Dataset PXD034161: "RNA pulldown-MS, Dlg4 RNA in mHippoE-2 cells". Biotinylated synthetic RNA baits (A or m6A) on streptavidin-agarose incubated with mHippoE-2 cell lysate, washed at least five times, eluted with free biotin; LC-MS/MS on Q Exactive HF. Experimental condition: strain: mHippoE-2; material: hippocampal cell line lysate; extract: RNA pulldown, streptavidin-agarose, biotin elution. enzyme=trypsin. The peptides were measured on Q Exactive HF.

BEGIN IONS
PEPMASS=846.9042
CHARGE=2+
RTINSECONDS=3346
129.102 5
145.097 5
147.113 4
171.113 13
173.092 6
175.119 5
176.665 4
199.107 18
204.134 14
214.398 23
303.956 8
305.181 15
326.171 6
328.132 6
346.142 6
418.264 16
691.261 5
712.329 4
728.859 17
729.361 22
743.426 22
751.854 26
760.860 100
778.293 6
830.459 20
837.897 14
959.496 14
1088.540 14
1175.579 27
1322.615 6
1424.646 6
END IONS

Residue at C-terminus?
K, that is, lysine.

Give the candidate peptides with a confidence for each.
#1 ATPTM(ox)SEESPLDLTGK (0.99)

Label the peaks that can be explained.
y1-H2O 129.10, a2 145.10, y1 147.11, internal TP-CO 171.11, b2 173.09, internal TP 199.11, y2 204.13, y3 305.18, internal PLD 326.17, internal PTM(ox)-H2O 328.13, internal PTM(ox) 346.14, y4 418.26, internal PTM(ox)SEE 691.26, y13++ 712.33, y14-CH4SO++ 728.86, y14-CH4SO++ isotope 729.36, y7 743.43, y14-H2O++ 751.85, y14++ 760.86, y8 830.46, precursor-H2O++ 837.90, y9 959.50, y10 1088.54, y11 1175.58, y12 1322.62

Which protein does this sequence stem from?
Signal-induced proliferation-associated 1-like protein 3 (Sipa1l3, G3X9J0), residues 1697 to 1712.

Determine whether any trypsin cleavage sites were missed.
No missed sites.

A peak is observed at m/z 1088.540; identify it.
Peak m/z 1088.540 -> y10: the last 10 residues (EESPLDLTGK), charge 1+.